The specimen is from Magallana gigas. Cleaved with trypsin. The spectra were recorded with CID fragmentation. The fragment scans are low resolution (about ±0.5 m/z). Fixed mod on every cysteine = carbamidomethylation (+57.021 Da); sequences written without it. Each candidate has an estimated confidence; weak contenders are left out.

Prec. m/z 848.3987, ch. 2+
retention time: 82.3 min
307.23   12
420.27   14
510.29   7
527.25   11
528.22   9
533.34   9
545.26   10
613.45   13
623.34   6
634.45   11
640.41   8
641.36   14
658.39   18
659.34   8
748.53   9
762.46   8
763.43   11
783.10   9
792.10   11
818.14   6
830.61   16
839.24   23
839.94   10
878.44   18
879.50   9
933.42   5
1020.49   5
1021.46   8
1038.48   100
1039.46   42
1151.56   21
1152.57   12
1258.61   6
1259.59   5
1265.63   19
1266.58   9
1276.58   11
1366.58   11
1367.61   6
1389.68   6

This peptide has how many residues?
It contains 14 residues.

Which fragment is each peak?
307.23 [y(2)] | 420.27 [y(3)] | 533.34 [y(4)] | 634.45 [y(5)] | 763.43 [y(6)] | 878.44 [y(7)] | 1038.48 [y(8)] | 1151.56 [y(9)] | 1265.63 [y(10)] | 1366.58 [y(11)] | 748.53 [y(12) 2+] | 792.10 [y(13) 2+] | 545.26 [b(5)] | 658.39 [b(6)] | 933.42 [b(8)] | 1276.58 [b(11)] | 1389.68 [b(12)] | 1020.49 [y(8)-H2O] | 1021.46 [y(8)-NH3] | 783.10 [y(13)-H2O 2+] | 527.25 [b(5)-H2O] | 640.41 [b(6)-H2O] | 641.36 [b(6)-NH3] | 1258.61 [b(11)-H2O] | 839.24 [precursor-H2O 2+] | 659.34 [b(6) M+1] | 879.50 [y(7) M+1] | 1039.46 [y(8) M+1] | 1152.57 [y(9) M+1] | 1266.58 [y(10) M+1] | 1367.61 [y(11) M+1]

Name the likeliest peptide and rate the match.
ISETNICDETLLCK, high

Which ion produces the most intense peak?
The signal at m/z 1038.48 corresponds to y(8), namely the last 8 residues (CDETLLCK), charge 1+.

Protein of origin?
Uncharacterized protein (A0A8W8LN59), residues 278 to 291 (shared; other genes: 1).

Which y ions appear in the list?
y2, y3, y4, y5, y6, y7, y8, y9, y10, y11, y12 and y13.